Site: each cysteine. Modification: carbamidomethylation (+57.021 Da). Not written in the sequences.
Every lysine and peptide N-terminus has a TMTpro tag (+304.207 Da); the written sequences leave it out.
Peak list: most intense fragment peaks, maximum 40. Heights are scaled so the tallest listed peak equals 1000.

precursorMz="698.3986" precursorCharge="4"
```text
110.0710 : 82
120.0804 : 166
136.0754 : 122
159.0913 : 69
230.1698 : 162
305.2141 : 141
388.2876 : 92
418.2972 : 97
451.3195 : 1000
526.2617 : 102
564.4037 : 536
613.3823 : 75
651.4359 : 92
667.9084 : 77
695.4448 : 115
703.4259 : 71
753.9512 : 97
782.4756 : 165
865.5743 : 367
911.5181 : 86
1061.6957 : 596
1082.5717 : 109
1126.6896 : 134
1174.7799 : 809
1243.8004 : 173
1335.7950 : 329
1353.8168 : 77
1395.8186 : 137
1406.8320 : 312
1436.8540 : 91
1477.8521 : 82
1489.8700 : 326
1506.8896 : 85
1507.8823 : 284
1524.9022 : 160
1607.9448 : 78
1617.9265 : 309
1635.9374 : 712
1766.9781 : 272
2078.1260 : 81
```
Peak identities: y1 451.3195, y2 564.4037, y3 695.4448, y4 782.4756, y5 911.5181, b3 865.5743, b5 1061.6957, b6 1174.7799, b7++ 667.9084, b8++ 703.4259, b9 1506.8896, b9++ 753.9512, b10 1635.9374, b11 1766.9781, b9-NH3 1489.8700, b10-H2O 1617.9265, b14-H2O 2078.1260, a10 1607.9448, whole tag 305.2141
Plausible peptides:
#1 AGKPVICATQ(deam)MLESMIK	high, 98%
Molecular formula: C104[13C]21H215N23[15N]6O34S3; Theoretical neutral mass: 2789.5675 Da; Bonds covered: 13 of 16; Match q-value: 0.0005; From protein: Pyruvate kinase PKM (Pkm, P52480); Protein positions: 320-336; Taxon: Mus musculus

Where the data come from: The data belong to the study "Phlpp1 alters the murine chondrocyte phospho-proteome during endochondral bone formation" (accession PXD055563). Species sampled: Mus musculus. Cleavage enzyme: trypsin. What were the spectra measured on? Orbitrap Fusion Lumos.